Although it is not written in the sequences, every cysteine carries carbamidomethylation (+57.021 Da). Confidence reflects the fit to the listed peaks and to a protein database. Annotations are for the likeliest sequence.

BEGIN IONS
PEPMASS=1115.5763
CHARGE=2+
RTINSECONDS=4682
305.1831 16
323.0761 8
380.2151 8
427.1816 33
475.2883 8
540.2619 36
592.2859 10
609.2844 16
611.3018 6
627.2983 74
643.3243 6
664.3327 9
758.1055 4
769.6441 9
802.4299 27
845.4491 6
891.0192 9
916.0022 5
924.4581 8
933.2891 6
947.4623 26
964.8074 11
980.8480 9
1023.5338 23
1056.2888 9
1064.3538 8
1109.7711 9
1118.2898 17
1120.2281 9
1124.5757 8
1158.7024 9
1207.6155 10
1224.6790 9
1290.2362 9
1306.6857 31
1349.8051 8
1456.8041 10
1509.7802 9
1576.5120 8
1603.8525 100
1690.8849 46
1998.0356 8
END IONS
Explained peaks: {"305.1831": "y3 +GTK", "475.2883": "y5 +AV", "947.4623": "y9", "1207.6155": "y11 +FI", "1306.6857": "y12 +V", "1603.8525": "y15 +PSI", "802.4299": "y15++", "1690.8849": "y16 +S", "427.1816": "b4", "540.2619": "b5 +L", "627.2983": "b6 +S", "924.4581": "b9 +PSI", "1023.5338": "b10 +V", "609.2844": "b6-H2O"}
Proposed sequence: [Delta:H(2)C(2)]-VADDLSPSIVFIDEIDAVGTK [possible, 40%]

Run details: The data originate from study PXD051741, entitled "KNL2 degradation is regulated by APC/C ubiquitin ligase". The sample was sourced from Arabidopsis thaliana. Sample conditions: extract: IgG bead affinity purification, in-gel tryptic digest. The proteins had been digested by trypsin. Instrument of acquisition: maXis.